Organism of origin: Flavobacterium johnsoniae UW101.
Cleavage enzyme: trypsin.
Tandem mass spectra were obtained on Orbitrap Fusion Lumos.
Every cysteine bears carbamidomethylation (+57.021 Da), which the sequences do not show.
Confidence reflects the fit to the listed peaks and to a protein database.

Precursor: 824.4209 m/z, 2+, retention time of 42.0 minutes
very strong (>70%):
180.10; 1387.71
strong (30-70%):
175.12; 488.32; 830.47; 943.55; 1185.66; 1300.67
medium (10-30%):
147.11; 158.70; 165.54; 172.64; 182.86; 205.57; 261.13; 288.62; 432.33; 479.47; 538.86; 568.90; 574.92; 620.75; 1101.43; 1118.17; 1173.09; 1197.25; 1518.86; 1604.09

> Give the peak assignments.
175.12 -> y1, 488.32 -> y4, 830.47 -> y7, 943.55 -> y8, 1185.66 -> y10, 1300.67 -> y11, 1387.71 -> y12, 261.13 -> b2

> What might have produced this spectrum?
1. IM(ox)SDQNLNIDSIIR (prob. 0.99)

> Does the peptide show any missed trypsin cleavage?
None were missed.

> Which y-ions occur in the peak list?
y1, y4, y7, y8, y10, y11 and y12.